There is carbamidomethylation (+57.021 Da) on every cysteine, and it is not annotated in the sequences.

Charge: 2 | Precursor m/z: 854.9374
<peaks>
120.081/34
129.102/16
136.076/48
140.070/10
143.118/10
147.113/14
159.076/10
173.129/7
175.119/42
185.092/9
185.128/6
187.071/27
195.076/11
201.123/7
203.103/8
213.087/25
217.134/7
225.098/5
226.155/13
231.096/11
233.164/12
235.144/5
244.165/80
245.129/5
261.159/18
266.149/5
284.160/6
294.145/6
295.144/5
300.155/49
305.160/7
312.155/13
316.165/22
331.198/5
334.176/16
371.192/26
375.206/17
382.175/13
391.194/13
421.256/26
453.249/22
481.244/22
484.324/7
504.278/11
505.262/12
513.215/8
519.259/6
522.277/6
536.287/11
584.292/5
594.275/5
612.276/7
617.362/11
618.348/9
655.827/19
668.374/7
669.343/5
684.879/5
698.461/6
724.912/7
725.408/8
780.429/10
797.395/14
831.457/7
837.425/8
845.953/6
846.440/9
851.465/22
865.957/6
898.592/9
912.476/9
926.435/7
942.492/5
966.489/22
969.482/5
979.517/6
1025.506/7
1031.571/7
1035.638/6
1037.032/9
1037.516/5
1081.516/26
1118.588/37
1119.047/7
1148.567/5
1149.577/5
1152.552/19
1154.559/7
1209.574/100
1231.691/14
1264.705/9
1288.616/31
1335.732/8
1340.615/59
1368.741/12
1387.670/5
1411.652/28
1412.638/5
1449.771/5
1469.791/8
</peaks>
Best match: GILDREVEGFGDVFR (confidence 99%)
Modified residues: none
Elemental formula: C76H117N21O24
Calculated mass: 1707.8580 Da
Precursor mass error: +1.3 ppm
Cleavages seen: 7 of 14
Interpreted peaks: 175.119 = y1 | 120.081 = imm F | 1288.616 = b12 | 421.256 = y3 | 655.827 = y11++ | 797.395 = y7 | 536.287 = y4 | 143.118 = a2 | 912.476 = b8 | 305.160 = y2-NH3 | 926.435 = y8 | 1025.506 = y9 | 519.259 = y4-NH3
Apparently also in the isolation window: DALAMGADDAYLITDR [z=2] - 187.071 = b2 | 300.155 = b3 | 371.192 = b4 | 391.194 = y3 | 504.278 = y4 | 617.362 = y5 | 780.429 = y6 | 851.465 = y7 | 966.489 = y8 | 1081.516 = y9 | 1152.552 = y10 | 1209.574 = y11 | 1340.615 = y12 | 1411.652 = y13

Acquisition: Conditions of this sample: organism: Metallosphaera javensis and Candidatus Micrarchaeota ARM-1; material: whole cells; treatment: co-culture with symbiont ARM-1. Enzyme: trypsin. Which instrument and fragmentation? Orbitrap Exploris 480 and HCD.